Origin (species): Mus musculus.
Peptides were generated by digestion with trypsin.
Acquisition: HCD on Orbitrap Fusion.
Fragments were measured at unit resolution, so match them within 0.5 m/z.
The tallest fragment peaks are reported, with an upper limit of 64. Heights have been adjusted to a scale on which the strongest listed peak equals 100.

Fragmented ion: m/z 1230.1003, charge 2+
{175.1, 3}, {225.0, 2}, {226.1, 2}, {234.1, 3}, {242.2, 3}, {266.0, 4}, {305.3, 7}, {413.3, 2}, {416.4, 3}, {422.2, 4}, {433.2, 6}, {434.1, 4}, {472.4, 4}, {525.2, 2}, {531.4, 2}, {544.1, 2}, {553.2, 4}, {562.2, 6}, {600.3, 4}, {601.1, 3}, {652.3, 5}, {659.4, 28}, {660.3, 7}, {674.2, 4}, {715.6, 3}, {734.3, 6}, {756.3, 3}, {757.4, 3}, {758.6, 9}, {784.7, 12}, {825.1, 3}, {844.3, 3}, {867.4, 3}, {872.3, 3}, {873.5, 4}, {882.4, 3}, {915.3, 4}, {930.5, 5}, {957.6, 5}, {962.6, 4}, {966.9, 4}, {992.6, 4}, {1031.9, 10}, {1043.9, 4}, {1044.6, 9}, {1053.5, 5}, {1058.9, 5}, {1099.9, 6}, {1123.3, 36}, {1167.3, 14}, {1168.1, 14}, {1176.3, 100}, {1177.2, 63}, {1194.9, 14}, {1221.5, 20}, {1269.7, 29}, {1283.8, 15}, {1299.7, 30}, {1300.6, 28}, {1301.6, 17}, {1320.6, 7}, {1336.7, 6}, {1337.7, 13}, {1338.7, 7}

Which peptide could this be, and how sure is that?
LQETSDTSLSQPQNGDVPKETGK
P(correct): 99%

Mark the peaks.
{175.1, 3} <unassigned>, {225.0, 2} <unassigned>, {226.1, 2} <unassigned>, {234.1, 3} <unassigned>, {242.2, 3} <b2+>, {266.0, 4} <unassigned>, {305.3, 7} <y3+>, {413.3, 2} <unassigned>, {416.4, 3} <unassigned>, {422.2, 4} <unassigned>, {433.2, 6} <unassigned>, {434.1, 4} <unassigned>, {472.4, 4} <b4+>, {525.2, 2} <unassigned>, {531.4, 2} <a5+>, {544.1, 2} <unassigned>, {553.2, 4} <unassigned>, {562.2, 6} <y5+>, {600.3, 4} <unassigned>, {601.1, 3} <unassigned>, {652.3, 5} <unassigned>, {659.4, 28} <y6+>, {660.3, 7} <y6+ isotope>, {674.2, 4} <b6+>, {715.6, 3} <unassigned>, {734.3, 6} <unassigned>, {756.3, 3} <unassigned>, {757.4, 3} <unassigned>, {758.6, 9} <y7+>, {784.7, 12} <unassigned>, {825.1, 3} <unassigned>, {844.3, 3} <b8-H2O+>, {867.4, 3} <unassigned>, {872.3, 3} <unassigned>, {873.5, 4} <y8+>, {882.4, 3} <unassigned>, {915.3, 4} <unassigned>, {930.5, 5} <y9+>, {957.6, 5} <b9-H2O+>, {962.6, 4} <unassigned>, {966.9, 4} <unassigned>, {992.6, 4} <unassigned>, {1031.9, 10} <unassigned>, {1043.9, 4} <unassigned>, {1044.6, 9} <y10+>, {1053.5, 5} <unassigned>, {1058.9, 5} <unassigned>, {1099.9, 6} <unassigned>, {1123.3, 36} <unassigned>, {1167.3, 14} <unassigned>, {1168.1, 14} <unassigned>, {1176.3, 100} <unassigned>, {1177.2, 63} <unassigned>, {1194.9, 14} <unassigned>, {1221.5, 20} <unassigned>, {1269.7, 29} <y12+>, {1283.8, 15} <unassigned>, {1299.7, 30} <unassigned>, {1300.6, 28} <unassigned>, {1301.6, 17} <unassigned>, {1320.6, 7} <unassigned>, {1336.7, 6} <unassigned>, {1337.7, 13} <unassigned>, {1338.7, 7} <unassigned>

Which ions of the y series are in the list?
y3, y5, y6, y7, y8, y9, y10 and y12.

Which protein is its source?
ATP-dependent RNA helicase DDX18 (Ddx18, Q8K363), residues 27 to 49.

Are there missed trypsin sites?
Missed cleavages: 1; C-terminal to K19.